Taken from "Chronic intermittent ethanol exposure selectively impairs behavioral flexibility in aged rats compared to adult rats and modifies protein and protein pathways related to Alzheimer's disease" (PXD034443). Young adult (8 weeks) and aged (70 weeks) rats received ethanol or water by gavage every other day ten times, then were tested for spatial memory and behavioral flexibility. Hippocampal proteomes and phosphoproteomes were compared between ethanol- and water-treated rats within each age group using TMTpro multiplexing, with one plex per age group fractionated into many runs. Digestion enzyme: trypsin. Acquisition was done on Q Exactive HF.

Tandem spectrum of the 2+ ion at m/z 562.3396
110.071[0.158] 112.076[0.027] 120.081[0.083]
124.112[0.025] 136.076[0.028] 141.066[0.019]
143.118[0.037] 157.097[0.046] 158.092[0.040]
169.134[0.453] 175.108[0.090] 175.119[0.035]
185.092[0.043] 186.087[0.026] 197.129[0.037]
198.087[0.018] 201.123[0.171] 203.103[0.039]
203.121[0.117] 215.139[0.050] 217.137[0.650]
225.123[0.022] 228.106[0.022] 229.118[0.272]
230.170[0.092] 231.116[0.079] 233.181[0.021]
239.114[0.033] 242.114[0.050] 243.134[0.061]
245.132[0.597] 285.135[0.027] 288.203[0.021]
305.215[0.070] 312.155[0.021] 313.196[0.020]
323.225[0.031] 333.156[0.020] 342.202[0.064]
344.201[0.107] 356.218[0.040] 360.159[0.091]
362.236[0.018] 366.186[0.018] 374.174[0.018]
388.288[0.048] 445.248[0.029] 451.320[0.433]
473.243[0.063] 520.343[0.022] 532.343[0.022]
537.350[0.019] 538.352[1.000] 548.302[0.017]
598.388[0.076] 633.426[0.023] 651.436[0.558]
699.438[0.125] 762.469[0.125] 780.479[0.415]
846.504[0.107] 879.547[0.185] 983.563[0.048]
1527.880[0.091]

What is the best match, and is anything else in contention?
LMVELSK[TMTpro]
How sure: 98%
Competing matches: nothing close

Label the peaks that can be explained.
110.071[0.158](unassigned) 112.076[0.027](unassigned) 120.081[0.083](unassigned)
124.112[0.025](unassigned) 136.076[0.028](unassigned) 141.066[0.019](unassigned)
143.118[0.037](unassigned) 157.097[0.046](unassigned) 158.092[0.040](unassigned)
169.134[0.453](unassigned) 175.108[0.090](unassigned) 175.119[0.035](unassigned)
185.092[0.043](unassigned) 186.087[0.026](unassigned) 197.129[0.037](unassigned)
198.087[0.018](unassigned) 201.123[0.171](int. LS) 203.103[0.039](unassigned)
203.121[0.117](int. MV-CO) 215.139[0.050](int. EL-CO) 217.137[0.650](a2)
225.123[0.022](int. EL-H2O) 228.106[0.022](unassigned) 229.118[0.272](int. VE)
230.170[0.092](unassigned) 231.116[0.079](int. MV) 233.181[0.021](unassigned)
239.114[0.033](unassigned) 242.114[0.050](unassigned) 243.134[0.061](int. EL)
245.132[0.597](b2) 285.135[0.027](unassigned) 288.203[0.021](unassigned)
305.215[0.070](cleaved tag) 312.155[0.021](unassigned) 313.196[0.020](unassigned)
323.225[0.031](unassigned) 333.156[0.020](unassigned) 342.202[0.064](int. VEL)
344.201[0.107](b3) 356.218[0.040](unassigned) 360.159[0.091](int. MVE)
362.236[0.018](unassigned) 366.186[0.018](unassigned) 374.174[0.018](unassigned)
388.288[0.048](unassigned) 445.248[0.029](a4) 451.320[0.433](y1)
473.243[0.063](b4) 520.343[0.022](y2-H2O) 532.343[0.022](unassigned)
537.350[0.019](unassigned) 538.352[1.000](y2) 548.302[0.017](unassigned)
598.388[0.076](unassigned) 633.426[0.023](y3-H2O) 651.436[0.558](y3)
699.438[0.125](unassigned) 762.469[0.125](y4-H2O) 780.479[0.415](y4)
846.504[0.107](unassigned) 879.547[0.185](y5) 983.563[0.048](unassigned)
1527.880[0.091](unassigned)

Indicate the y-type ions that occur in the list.
y1, y2, y3, y4 and y5.